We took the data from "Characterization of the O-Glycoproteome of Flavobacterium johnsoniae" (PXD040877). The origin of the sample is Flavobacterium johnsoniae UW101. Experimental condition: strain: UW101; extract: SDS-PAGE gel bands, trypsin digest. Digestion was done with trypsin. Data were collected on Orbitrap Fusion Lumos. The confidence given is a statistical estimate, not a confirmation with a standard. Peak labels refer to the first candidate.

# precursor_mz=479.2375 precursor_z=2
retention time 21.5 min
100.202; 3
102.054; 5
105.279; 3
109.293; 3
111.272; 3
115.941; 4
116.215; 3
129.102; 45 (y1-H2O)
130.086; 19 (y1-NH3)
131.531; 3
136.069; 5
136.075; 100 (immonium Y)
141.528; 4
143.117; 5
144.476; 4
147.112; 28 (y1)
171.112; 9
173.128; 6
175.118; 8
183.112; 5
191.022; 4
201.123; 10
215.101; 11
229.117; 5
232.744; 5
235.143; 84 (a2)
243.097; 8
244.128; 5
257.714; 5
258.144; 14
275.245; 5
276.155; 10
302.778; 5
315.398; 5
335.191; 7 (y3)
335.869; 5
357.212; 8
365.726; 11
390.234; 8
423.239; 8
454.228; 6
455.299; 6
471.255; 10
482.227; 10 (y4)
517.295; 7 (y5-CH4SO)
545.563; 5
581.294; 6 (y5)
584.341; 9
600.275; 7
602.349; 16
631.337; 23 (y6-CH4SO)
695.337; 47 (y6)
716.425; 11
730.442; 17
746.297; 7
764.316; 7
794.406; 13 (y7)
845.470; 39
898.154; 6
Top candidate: YVNVM[Oxidation]STK, secure, 99%
Formula: C41H68N10O14S; Matched intensity: 53%; Bond coverage: 6 of 7; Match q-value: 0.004; Source protein: Transporter, hydrophobe/amphiphile efflux-1 (HAE1) family (Fjoh_3227, A5FEW6); Residues: 321-328; Measured neutral mass: 956.460 Da; Residues whose order the peaks leave open: S6-T7
Probable second peptide in the scan: IDKNIVEK/2 at m/z 479.78, with 229.117 b2, 276.155 y2, 357.212 b3, 471.255 b4, 584.341 b5, 602.349 y5, 730.442 y6, 845.470 y7